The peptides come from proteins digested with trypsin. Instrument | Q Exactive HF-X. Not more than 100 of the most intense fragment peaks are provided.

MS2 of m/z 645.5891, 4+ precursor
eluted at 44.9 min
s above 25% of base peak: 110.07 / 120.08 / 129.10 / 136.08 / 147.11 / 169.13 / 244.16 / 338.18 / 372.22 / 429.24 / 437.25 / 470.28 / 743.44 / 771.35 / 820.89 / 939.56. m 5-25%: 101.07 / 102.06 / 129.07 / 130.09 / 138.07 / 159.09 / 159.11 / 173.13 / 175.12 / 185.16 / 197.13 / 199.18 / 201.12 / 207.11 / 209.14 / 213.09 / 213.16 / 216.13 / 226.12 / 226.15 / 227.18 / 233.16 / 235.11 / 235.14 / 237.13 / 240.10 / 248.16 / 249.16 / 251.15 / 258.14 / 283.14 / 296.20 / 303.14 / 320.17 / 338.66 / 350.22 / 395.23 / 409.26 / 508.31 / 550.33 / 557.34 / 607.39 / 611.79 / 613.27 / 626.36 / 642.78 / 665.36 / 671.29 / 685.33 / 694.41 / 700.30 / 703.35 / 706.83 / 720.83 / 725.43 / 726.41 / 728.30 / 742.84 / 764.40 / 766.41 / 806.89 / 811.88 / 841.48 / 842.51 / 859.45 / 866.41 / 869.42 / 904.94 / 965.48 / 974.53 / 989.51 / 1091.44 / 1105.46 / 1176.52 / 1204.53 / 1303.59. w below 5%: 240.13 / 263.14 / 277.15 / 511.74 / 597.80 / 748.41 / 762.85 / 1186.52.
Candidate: SLHVLDTFDGHFDGVPVVSKGPQK
Confidence: high, 99%
Formula: C117H179N31O35 | Monoisotopic mass: 2578.3180 Da | Mass error: +3.6 ppm | Neutral mass: 2578.327 Da
Assignments: 101.07 Imm-Q, 110.07 Imm-H, 120.08 Imm-F, 129.10 y1-H2O, 130.09 y1-NH3, 147.11 y1, 169.13 int(VP-CO), 173.13 a2, 185.16 int(VL-CO), 197.13 int(VP), 201.12 b2, 209.14 int(HV-CO), 213.16 int(VL), 216.13 int(SK), 226.12 int(PQ), 237.13 int(HV), 251.15 int(LH), 258.14 y2-NH3, 283.14 int(GPQ), 296.20 int(VPV), 320.17 b3-H2O, 338.18 b3, 350.22 int(LHV), 372.22 y3, 409.26 a4, 429.24 y4, 437.25 b4, 470.28 y9^2, 550.33 b5, 557.34 y5, 611.79 b11^2, 626.36 y6-H2O, 665.36 b6, 685.33 b12^2, 725.43 y7-H2O, 726.41 y7-NH3, 742.84 b13^2, 743.44 y7, 766.41 b7, 771.35 b14^2, 811.88 b15-H2O^2, 820.89 b15^2, 842.51 y8, 869.42 b16^2, 939.56 y9